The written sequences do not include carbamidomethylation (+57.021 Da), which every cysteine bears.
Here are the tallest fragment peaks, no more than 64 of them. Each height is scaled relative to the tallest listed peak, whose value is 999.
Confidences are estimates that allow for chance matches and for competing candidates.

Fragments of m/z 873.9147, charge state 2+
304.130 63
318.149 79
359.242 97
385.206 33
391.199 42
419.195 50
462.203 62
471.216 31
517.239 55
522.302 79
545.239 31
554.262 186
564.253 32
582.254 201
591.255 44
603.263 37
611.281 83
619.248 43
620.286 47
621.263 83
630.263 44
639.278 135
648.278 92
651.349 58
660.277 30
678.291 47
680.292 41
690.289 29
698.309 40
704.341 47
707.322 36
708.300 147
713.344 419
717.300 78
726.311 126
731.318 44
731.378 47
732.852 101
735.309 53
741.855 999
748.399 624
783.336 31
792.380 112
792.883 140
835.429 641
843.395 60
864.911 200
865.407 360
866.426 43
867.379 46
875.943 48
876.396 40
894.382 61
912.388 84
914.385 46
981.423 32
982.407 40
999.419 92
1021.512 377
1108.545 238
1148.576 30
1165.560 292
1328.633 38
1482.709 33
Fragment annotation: 359.242 (y3), 522.302 (y4), 651.349 (y5), 748.399 (y6), 835.429 (y7), 1021.512 (y8), 1108.545 (y9), 1165.560 (y10), 1328.633 (y11), 713.344 (y12^2+), 1482.709 (y13), 741.855 (y13^2+), 792.380 (y14^2+), 419.195 (b4), 582.254 (b5), 639.278 (b6), 726.311 (b7), 912.388 (b8), 999.419 (b9), 731.378 (y6-NH3), 704.341 (y12-H2O^2+), 732.852 (y13-H2O^2+), 304.130 (b3-H2O), 564.253 (b5-H2O), 621.263 (b6-H2O), 708.300 (b7-H2O), 894.382 (b8-H2O), 981.423 (b9-H2O), 391.199 (a4), 554.262 (a5), 611.281 (a6), 864.911 (precursor-H2O^2+), 865.407 (precursor-NH3^2+), 591.255 (PYGSW internal), 678.291 (PYGSWS internal), 792.883 (y14^2+ M+1)
Call: YTGPYGSWSPEYLAR (99%)
Chemical formula: C82H111N19O24
Calculated mass: 1745.8049 Da
Mass error: +5.7 ppm
Intensity explained: 83%
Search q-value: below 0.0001
Neutral mass: 1745.815 Da
Residues the ladder does not order: L13-R15

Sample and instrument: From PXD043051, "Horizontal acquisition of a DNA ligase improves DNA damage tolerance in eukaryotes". The analysed material came from Adineta vaga. Proteins were cut into peptides with trypsin. For these measurements the instrument was timsTOF Pro.